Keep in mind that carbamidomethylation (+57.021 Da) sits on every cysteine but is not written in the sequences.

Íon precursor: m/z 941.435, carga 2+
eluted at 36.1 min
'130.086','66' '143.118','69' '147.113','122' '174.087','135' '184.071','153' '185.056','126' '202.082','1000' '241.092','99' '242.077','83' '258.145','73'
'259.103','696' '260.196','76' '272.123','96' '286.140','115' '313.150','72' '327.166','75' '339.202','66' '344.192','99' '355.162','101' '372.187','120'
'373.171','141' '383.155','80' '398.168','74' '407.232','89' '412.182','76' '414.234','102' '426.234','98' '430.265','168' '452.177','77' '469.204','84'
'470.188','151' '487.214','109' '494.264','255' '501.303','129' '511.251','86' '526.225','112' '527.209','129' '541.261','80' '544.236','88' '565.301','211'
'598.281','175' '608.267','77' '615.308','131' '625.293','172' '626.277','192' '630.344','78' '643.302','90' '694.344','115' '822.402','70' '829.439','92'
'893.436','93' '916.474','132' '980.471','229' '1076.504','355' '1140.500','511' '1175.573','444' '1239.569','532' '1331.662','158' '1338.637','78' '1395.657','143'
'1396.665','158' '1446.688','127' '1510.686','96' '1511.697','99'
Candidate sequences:
1) NSGLDGVVCSAQEASM[+15.9949]LK	very strong
Elemental formula: C75H128N22O30S2
Theoretical neutral mass: 1880.8608 Da
Backbone bonds with an ion: 16 of 17
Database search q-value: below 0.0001
Protein: Orotidine 5'-phosphate decarboxylase (pyrF, B6EIY4)
Protein's organism: Aliivibrio salmonicida
Annotated peaks: 202.082 is b2; 259.103 is b3; 1239.569 is y11; 1140.500 is y10; 1175.573 is y11-CH4SO; 1076.504 is y10-CH4SO; 494.264 is y4; 980.471 is y9; 565.301 is y5; 626.277 is b7-NH3; 625.293 is b7-H2O; 430.265 is y4-CH4SO; 1331.662 is y13-CH4SO; 1396.665 is y13 isotope; 184.071 is b2-H2O; 470.188 is b5-NH3; 1395.657 is y13; 373.171 is SGLD internal; 174.087 is a2; 916.474 is y9-CH4SO; 615.308 is a7; 501.303 is y5-CH4SO; 527.209 is b6-NH3; 1446.688 is y14-CH4SO; 185.056 is b2-NH3; 147.113 is y1; 372.187 is b4; 286.140 is GLD internal; 694.344 is y6; 526.225 is b6-H2O; 487.214 is b5; 355.162 is b4-NH3; 241.092 is b3-H2O; 1511.697 is y14 isotope; 344.192 is a4; 1510.686 is y14; 272.123 is DGV internal; 893.436 is y8; 829.439 is y8-CH4SO; 643.302 is b7; 407.232 is y3; 544.236 is b6; 469.204 is b5-H2O; 242.077 is b3-NH3; 1338.637 is y12; 630.344 is y6-CH4SO; 260.196 is y2; 258.145 is SGL internal; 822.402 is y7; 130.086 is y1-NH3

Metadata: The biological material was derived from Aliivibrio salmonicida LFI1238. Experimental condition: strain: LFI1238; medium: minimal medium with 1% beta-chitin as sole carbon source; time: mid-exponential phase. Digest: trypsin. MS instrument: Q Exactive | fragmentation: HCD.